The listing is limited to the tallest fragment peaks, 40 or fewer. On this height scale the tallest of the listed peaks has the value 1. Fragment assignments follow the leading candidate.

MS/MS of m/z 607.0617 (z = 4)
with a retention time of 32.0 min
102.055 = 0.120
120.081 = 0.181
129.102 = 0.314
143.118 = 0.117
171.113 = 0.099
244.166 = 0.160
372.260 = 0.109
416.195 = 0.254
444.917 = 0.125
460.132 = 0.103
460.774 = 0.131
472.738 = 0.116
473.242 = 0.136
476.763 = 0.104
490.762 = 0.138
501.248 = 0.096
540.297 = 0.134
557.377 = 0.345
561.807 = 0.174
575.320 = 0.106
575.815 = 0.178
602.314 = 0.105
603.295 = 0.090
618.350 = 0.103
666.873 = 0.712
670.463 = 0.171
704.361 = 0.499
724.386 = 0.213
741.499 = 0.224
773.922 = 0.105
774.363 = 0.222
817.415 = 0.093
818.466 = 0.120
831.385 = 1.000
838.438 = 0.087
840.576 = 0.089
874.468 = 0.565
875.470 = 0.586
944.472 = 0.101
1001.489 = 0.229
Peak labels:
102.06 E immonium
120.08 F immonium
444.92 y11^3
460.77 y7^2
561.81 y9^2
618.35 y10^2
666.87 y11^2
724.39 y12^2
773.92 y13^2
838.44 y14^2
Ranked matches: {"MQTELFEVDPLSDNRKLYAR": "90%"}
Mods: none | Calculated mass: 2424.2107 Da | Backbone bonds with an ion: 7 of 19 | Source protein: Threonylcarbamoyl-AMP synthase (Amuc_0269, B2UMG3) | Residues the ladder does not order: M1-F6, S12-D13, N14-R20
Another precursor seems to contribute: KDIFAELGLGGDDDKPK (3+, m/z 606.65): y2 244.17, y3 372.26, b5 575.32, y5 602.31, b6 704.36, y7 774.36, y8 831.39, b8 874.47, y9 944.47, y10 1001.49

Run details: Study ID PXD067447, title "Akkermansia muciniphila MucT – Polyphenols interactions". The sample originates from Akkermansia muciniphila ATCC BAA-835. Experimental condition: strain: MucT (ATCC BAA-835); material: cells; medium: basal medium; treatment: vehicle control; time: 12 h. Digested with trypsin. The instrument was Orbitrap Exploris 480, and the fragmentation method was HCD.